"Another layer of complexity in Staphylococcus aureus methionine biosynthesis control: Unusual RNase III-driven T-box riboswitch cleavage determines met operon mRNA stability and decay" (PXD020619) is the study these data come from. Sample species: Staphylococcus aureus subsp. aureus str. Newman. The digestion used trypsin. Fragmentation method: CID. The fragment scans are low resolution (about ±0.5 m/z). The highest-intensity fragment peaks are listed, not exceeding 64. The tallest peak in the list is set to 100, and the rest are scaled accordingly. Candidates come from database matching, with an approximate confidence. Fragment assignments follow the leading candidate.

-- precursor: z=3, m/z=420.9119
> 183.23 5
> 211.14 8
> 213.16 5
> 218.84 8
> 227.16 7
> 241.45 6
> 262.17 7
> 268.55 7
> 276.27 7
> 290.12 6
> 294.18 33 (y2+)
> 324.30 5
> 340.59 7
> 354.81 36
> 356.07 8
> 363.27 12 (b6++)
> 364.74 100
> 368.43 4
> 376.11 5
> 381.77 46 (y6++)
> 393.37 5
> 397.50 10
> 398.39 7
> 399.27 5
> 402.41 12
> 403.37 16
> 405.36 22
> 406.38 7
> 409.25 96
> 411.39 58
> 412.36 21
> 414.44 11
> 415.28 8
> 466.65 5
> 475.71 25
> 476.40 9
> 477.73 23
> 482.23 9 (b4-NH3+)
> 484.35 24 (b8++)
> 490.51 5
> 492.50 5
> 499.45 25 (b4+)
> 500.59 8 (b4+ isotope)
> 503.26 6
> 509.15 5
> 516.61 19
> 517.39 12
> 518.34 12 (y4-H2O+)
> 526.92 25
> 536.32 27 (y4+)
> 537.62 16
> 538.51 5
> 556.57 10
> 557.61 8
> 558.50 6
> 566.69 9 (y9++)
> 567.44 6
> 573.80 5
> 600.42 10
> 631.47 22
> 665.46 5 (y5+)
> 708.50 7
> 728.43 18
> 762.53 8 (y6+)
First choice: KKLEPEIEFK
Posterior probability: 0.99
Alternatives: none found
Mods: none
Calculated mass: 1259.7125 Da
Intensity explained: 22%
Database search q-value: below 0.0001
Observed mass: 1259.714 Da
Residues whose order the peaks leave open: K2-E4, I7-E8, F9-K10